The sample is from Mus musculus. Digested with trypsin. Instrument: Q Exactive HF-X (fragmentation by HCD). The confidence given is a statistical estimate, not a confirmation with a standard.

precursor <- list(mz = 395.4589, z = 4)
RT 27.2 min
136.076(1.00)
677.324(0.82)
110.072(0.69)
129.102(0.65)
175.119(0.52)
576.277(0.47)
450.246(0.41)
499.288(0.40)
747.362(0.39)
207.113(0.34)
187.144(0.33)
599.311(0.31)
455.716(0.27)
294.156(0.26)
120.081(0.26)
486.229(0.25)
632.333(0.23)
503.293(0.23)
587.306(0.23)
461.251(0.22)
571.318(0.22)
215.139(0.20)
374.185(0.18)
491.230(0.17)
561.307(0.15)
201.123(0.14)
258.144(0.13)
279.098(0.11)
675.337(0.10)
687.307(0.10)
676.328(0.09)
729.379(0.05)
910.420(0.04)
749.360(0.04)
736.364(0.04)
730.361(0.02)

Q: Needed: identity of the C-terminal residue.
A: Arginine [R].

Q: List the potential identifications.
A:
1. KVVGDVAYDEAKER, probability 0.99

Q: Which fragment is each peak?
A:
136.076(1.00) imm(Y)
677.324(0.82) n/a
110.072(0.69) n/a
129.102(0.65) n/a
175.119(0.52) y1
576.277(0.47) n/a
450.246(0.41) n/a
499.288(0.40) b5
747.362(0.39) y6
207.113(0.34) n/a
187.144(0.33) n/a
599.311(0.31) n/a
455.716(0.27) y7²⁺
294.156(0.26) n/a
120.081(0.26) n/a
486.229(0.25) n/a
632.333(0.23) y5
503.293(0.23) y4
587.306(0.23) n/a
461.251(0.22) n/a
571.318(0.22) n/a
215.139(0.20) n/a
374.185(0.18) y6²⁺
491.230(0.17) y8²⁺
561.307(0.15) n/a
201.123(0.14) n/a
258.144(0.13) n/a
279.098(0.11) n/a
675.337(0.10) n/a
687.307(0.10) n/a
676.328(0.09) y12²⁺
729.379(0.05) n/a
910.420(0.04) y7
749.360(0.04) n/a
736.364(0.04) n/a
730.361(0.02) n/a

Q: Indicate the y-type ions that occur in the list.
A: y1, y4, y5, y6, y7, y8 and y12.